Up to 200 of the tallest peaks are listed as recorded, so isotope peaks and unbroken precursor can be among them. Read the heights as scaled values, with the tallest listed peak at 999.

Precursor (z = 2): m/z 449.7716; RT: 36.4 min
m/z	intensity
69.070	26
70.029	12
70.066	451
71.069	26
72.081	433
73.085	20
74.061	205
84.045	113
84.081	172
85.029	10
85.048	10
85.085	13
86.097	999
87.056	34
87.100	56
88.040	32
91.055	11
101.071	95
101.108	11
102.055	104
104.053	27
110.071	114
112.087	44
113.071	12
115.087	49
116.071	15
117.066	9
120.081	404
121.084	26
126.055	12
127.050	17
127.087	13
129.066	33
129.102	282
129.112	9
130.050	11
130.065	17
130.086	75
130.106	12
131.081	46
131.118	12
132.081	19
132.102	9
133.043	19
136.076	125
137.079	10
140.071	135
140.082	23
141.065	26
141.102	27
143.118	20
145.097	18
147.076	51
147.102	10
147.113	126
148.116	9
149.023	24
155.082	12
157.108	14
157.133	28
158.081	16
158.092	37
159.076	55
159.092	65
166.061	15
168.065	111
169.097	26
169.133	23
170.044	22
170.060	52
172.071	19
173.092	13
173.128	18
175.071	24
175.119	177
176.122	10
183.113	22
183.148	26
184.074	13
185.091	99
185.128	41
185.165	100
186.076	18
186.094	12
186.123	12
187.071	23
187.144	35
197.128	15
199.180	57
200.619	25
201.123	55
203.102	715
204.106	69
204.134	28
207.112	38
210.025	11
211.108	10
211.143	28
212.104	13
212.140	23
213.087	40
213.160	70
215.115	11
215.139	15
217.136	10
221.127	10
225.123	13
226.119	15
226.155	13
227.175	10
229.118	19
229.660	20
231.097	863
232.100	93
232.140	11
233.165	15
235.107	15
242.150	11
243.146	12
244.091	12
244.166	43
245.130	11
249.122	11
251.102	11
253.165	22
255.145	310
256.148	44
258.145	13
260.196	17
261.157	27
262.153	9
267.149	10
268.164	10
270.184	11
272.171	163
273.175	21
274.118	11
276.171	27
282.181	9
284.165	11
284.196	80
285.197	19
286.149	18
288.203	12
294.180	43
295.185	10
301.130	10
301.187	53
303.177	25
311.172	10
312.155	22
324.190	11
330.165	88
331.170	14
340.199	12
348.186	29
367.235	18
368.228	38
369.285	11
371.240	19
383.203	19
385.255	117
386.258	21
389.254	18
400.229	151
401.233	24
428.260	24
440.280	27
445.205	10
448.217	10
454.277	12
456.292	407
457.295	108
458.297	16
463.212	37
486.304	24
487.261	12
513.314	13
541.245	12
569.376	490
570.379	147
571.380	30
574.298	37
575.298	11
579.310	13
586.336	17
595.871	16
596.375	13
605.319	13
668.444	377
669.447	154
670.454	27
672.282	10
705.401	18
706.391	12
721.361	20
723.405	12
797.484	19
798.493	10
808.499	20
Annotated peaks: 175.12 y1 +R, 272.17 y2 +P, 385.26 y3 +L, 456.29 y4 +A, 569.38 y5 +L, 668.44 y6 +V, 797.48 y7 +E, 231.10 b2 +TE, 330.17 b3 +V, 157.11 y1-H2O, 158.09 y1-NH3, 255.15 y2-NH3, 368.23 y3-NH3, 213.09 b2-H2O, 312.16 b3-H2O, 74.06 a1, 203.10 a2, 157.13 int(LA-CO), 183.15 int(LP-CO), 185.13 int(LA), 185.17 int(VL-CO), 201.12 int(EV-CO), 211.11 int(EV-H2O), 211.14 int(LP), 213.16 int(VL), 229.12 int(EV), 282.18 int(ALP), 284.20 int(VLA), 70.07 immonium P, 72.08 immonium V, 84.05 immonium E-H2O, 86.10 immonium L/I, 102.06 immonium E, 112.09 immonium R-NH3, 129.11 immonium R, 71.07 immonium P+i, 73.09 immonium V+i, 85.05 immonium E-H2O+i, 87.10 immonium L/I+i, 176.12 y1+i, 204.11 a2+i, 232.10 b2+i, 256.15 y2-NH3+i, 273.18 y2+i, 285.20 int(VLA)+i, 331.17 b3+i, 386.26 y3+i, 457.30 y4+i, 458.30 y4+2i, 570.38 y5+i, 571.38 y5+2i, 669.45 y6+i, 670.45 y6+2i, 798.49 y7+i
Match: TEVLALPR (90%)
Modifications: none
Elemental formula: C40H71N11O12
Precursor mass error: +0.3 ppm
Intensity explained: 63%
Neutral mass: 897.529 Da

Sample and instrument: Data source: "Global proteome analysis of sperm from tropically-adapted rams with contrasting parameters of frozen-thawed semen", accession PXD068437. Derived from Ovis aries. Sample conditions: strain: hair sheep. Digestion of the proteins employed trypsin. Instrument for these spectra: Q Exactive Plus.